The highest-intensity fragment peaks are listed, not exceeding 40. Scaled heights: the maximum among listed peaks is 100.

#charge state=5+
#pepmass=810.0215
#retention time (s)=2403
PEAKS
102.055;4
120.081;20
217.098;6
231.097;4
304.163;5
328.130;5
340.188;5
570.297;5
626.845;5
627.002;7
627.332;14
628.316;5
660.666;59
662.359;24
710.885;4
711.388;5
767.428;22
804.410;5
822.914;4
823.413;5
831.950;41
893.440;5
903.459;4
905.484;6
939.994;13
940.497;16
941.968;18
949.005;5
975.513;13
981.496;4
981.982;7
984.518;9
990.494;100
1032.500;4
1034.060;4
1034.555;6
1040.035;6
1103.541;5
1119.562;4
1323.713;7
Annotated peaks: 304.163 = y2, 893.440 = y15^2, 941.968 = y16^2, 628.316 = y16^3, 990.494 = y17^2, 660.666 = y17^3, 1040.035 = y18^2, 570.297 = b9^2, 626.845 = b10^2, 1323.713 = b11, 662.359 = b11^2, 710.885 = b12^2, 767.428 = b13^2, 831.950 = b14^2, 905.484 = b15^2, 949.005 = b16^2, 984.518 = b17^2, 1034.060 = b18^2, 981.496 = y17-H2O^2, 981.982 = y17-NH3^2, 939.994 = b16-H2O^2, 975.513 = b17-H2O^2, 340.188 = PIE internal, 102.055 = imm E, 120.081 = imm F, 711.388 = b12^2 isotope, 940.497 = b16-H2O^2 isotope, 1034.555 = b18^2 isotope
Candidate: LRDFIDHLEIAPIEFSAVPPGYLFEAGRHQPPEER, 90%
Elemental formula: C186H277N49O53
Explained intensity: 87%
Residues whose order the peaks leave open: L1-E9, G21-E33, E34-R35

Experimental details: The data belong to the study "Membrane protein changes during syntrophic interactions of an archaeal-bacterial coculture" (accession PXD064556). Organisms in this study: Nitratidesulfovibrio vulgaris str. Hildenborough and Methanococcus maripaludis S2. Recorded for this sample: material: whole cells; medium: CCMA medium, anaerobic, 37 °C; time: stationary phase. Proteins were subjected to digestion with trypsin. Run on Orbitrap Exploris 480, fragmented with HCD.